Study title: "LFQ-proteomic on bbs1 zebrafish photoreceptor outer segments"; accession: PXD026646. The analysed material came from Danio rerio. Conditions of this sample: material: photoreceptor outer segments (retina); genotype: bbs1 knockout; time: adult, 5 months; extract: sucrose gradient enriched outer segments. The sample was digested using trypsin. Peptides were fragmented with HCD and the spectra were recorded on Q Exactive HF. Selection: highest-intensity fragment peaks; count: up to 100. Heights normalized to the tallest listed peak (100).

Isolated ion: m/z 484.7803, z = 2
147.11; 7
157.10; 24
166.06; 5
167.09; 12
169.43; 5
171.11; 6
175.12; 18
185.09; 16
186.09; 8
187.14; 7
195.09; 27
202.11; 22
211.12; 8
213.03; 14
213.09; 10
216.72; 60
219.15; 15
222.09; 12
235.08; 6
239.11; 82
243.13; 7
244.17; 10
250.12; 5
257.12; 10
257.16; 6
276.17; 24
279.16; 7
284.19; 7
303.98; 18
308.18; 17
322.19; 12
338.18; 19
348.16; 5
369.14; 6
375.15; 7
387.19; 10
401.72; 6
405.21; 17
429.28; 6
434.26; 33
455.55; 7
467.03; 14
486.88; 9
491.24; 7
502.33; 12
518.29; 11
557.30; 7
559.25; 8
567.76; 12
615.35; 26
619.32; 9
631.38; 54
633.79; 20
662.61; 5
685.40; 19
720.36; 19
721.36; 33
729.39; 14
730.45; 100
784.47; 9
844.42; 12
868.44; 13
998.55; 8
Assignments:
175.12: y1 +R
276.17: y2 +T
502.33: y4 +LI
631.38: y5 +E
730.45: y6 +V
434.26: y7²⁺ +H
239.11: b2 +TH
338.18: b3 +V
211.12: a2
Peptide candidates:
1. THVELITR [99%]
Calculated monoisotopic mass: 967.5451 Da; Bonds covered: 6 of 7; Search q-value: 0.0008; Protein match: L-isoaspartyl protein carboxyl methyltransferase, like isoform X1 (pcmtl, A0AC58HMF8); Location: 30-37; Measured neutral mass: 967.546 Da; Order not shown by the fragments: none